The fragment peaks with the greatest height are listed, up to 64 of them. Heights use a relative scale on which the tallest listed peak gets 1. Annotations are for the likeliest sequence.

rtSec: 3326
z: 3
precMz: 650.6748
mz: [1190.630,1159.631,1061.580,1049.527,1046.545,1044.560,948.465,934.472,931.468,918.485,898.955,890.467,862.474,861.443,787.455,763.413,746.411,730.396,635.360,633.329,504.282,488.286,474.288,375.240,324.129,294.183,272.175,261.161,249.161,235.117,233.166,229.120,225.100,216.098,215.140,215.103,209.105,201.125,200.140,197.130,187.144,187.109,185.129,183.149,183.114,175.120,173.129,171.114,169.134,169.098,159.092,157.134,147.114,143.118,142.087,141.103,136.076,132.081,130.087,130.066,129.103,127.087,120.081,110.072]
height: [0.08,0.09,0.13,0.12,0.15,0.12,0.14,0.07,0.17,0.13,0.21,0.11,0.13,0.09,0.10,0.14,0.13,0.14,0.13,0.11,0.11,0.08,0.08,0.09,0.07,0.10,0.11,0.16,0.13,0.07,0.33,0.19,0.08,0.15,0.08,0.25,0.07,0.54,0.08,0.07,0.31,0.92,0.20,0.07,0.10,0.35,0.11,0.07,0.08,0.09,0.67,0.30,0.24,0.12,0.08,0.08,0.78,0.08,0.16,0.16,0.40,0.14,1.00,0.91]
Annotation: 147.11 is y1 +K, 474.29 is y4 +GNR, 787.46 is y7 +DVV, 918.49 is y8 +M, 1046.55 is y9 +Q, 1159.63 is y10 +I, 229.12 is b2 +DL, 129.10 is y1-H2O, 130.09 is y1-NH3, 201.13 is a2, 136.08 is imm(Y)
Proposed sequence: DLYINTAIQMDVVGNRK - 90%
Calculated monoisotopic mass: 1949.0040 Da; Precursor error: -0.8 ppm; Bond coverage: 7 of 16; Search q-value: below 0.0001; Source protein: 40S ribosomal protein S7 (LOC123092417, Q5I7K2); Measured neutral mass: 1949.003 Da

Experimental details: For digestion, trypsin was used. Fragmentation type: HCD.